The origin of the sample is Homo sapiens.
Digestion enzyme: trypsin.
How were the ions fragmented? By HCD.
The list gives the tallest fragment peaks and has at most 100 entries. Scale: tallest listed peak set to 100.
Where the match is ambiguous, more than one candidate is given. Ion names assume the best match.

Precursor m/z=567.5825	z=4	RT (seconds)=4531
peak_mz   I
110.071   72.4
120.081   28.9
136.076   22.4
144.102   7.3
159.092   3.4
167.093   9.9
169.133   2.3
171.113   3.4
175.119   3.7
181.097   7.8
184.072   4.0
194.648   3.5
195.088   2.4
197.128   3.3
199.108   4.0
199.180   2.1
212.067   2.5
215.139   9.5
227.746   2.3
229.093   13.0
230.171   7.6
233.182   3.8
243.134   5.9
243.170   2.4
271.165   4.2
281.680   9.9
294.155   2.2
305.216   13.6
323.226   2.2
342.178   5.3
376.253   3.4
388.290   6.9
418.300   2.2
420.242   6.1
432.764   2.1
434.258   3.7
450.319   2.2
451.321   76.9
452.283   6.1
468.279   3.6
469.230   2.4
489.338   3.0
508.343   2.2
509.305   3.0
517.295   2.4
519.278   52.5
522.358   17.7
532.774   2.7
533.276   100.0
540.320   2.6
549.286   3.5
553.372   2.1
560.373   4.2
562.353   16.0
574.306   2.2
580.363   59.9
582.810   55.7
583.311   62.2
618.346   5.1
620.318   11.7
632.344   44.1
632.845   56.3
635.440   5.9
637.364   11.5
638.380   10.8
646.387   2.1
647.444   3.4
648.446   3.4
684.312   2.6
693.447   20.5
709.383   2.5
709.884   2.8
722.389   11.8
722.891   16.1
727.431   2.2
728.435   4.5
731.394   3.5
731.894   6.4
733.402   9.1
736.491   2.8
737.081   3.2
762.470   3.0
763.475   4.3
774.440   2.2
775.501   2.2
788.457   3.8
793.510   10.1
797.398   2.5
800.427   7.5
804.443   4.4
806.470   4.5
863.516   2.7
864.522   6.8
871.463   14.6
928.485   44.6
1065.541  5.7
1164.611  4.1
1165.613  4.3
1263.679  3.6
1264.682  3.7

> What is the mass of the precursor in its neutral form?
The expression (m/z − 1.00728) × 4 evaluates to 2266.301 Da.

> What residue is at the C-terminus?
The residue is lysine (K).

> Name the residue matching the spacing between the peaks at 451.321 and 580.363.
The observed gap, 129.042, agrees with the residue mass of glutamate (E), 129.043.

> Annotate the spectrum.
451.321 [y1]; 580.363 [y2]; 693.447 [y3]; 452.283 [b1]; 509.305 [b2]; 637.364 [b3]; 800.427 [b4]; 871.463 [b5]; 928.485 [b6]; 1065.541 [b7]; 533.276 [b7²⁺]; 1164.611 [b8]; 582.810 [b8²⁺]; 1263.679 [b9]; 632.344 [b9²⁺]; 731.394 [b11²⁺]; 562.353 [y2-H2O]; 281.680 [y2-H2O²⁺]; 722.389 [b11-H2O²⁺]; 167.093 [GH-CO internal]; 169.133 [VP-CO internal]; 171.113 [PT-CO internal]; 181.097 [PT-H2O internal]; 195.088 [GH internal]; 197.128 [VP internal]; 199.108 [PT internal]; 215.139 [TI internal]; 243.134 [LE internal]; 294.155 [GHV internal]; 110.071 [Imm-H]; 120.081 [Imm-F]; 136.076 [Imm-Y]; 305.216 [cleaved tag]; 583.311 [b8²⁺ 13C]; 632.845 [b9²⁺ 13C]; 722.891 [b11-H2O²⁺ 13C]; 1165.613 [b8 13C]; 1264.682 [b9 13C]

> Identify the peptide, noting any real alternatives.
[TMTpro]-FGQYAGHVVPTILEK[TMTpro] 99%

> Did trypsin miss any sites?
None.

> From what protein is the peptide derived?
Cytoskeleton-associated protein 5 (CKAP5, Q14008), residues 355 to 369.

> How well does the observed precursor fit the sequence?
By calculation the m/z is 567.5815, which means an error of +1.7 ppm.